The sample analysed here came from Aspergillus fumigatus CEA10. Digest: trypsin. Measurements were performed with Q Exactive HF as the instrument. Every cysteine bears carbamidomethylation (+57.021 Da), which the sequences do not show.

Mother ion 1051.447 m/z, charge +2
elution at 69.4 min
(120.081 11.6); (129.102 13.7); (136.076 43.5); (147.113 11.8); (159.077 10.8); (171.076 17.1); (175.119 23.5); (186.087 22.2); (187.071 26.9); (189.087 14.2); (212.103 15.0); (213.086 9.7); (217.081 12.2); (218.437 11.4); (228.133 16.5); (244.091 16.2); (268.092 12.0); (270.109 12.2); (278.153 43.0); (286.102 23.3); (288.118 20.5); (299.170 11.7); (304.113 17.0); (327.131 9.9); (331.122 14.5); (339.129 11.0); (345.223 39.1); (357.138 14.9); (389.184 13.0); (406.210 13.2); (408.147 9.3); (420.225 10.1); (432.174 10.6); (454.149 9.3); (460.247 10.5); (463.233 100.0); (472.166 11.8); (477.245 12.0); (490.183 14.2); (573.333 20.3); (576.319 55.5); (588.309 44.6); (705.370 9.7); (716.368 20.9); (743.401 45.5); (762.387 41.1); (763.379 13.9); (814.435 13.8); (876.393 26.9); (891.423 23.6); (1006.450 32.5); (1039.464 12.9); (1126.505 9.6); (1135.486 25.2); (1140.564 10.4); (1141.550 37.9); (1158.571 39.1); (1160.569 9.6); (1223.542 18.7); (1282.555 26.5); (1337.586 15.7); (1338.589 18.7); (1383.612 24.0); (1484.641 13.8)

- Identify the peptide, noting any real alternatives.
  ADTSDQTTFEDEGEIGQMK (prob. 99%)

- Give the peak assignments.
  147.11 y1
278.15 y2
406.21 y3
463.23 y4
576.32 y5
705.37 y6
762.39 y7
891.42 y8
1006.45 y9
1135.49 y10
1282.56 y11
1383.61 y12
1484.64 y13
187.07 b2
288.12 b3
490.18 b5
129.10 y1-H2O
389.18 y3-NH3
270.11 b3-H2O
357.14 b4-H2O
472.17 b5-H2O
159.08 a2
171.08 internal TS-H2O
186.09 internal GQ
189.09 internal TS
217.08 internal DT
244.09 internal DQ
286.10 internal DTS-H2O
299.17 internal IGQ
304.11 internal DTS
331.12 internal SDQ
432.17 internal TSDQ
120.08 immonium F

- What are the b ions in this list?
  b2, b3 and b5.

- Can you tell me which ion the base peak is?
  The ion observed at m/z 463.233 is y4. It represents the last 4 residues (GQMK), charge 1+.